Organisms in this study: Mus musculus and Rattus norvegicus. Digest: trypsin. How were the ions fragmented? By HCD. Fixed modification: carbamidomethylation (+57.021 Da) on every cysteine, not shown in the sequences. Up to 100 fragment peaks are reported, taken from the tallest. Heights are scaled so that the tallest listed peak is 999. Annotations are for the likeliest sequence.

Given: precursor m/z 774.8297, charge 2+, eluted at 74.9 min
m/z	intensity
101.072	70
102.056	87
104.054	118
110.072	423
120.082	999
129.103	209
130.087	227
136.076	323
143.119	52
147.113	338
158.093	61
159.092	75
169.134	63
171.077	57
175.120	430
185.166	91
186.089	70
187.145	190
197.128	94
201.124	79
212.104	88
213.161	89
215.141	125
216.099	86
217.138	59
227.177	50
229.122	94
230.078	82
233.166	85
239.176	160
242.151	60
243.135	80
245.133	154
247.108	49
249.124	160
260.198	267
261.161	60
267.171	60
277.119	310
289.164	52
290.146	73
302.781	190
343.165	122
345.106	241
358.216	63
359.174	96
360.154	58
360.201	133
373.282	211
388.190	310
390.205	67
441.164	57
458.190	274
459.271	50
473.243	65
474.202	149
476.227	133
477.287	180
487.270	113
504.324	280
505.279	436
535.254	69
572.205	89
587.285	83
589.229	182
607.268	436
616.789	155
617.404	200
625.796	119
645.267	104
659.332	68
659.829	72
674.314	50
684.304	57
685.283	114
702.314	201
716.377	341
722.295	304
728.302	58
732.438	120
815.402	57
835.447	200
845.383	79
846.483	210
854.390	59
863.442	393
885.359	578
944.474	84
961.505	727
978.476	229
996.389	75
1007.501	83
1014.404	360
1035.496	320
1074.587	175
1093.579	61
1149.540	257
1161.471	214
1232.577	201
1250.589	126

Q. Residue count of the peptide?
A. Peptide length = 11 residues.

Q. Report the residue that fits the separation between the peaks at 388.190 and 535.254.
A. The match is phenylalanine (F): gap 147.064, residue mass 147.068.

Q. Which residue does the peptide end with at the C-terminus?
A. R, arginine.

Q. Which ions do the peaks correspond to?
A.
175.120,y1 +R
290.146,y2 +D
476.227,y3 +W
607.268,y4 +M
722.295,y5 +D
885.359,y6 +Y
1014.404,y7 +E
1161.471,y8 +F
388.190,b3 +(pyro)-QYI
535.254,b4 +F
158.093,y1-NH3
996.389,y7-H2O
247.108,a2
390.205,int(IFE)
101.072,Q immonium
102.056,E immonium
104.054,M immonium
120.082,F immonium
136.076,Y immonium
159.092,W immonium

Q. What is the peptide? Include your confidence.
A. (pyro)-QYIFEYDMWDR
Confidence: confident, 99%
Runners-up: none in contention

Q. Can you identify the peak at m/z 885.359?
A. m/z 885.359, ion y6, the last 6 residues (YDMWDR), charge 1+.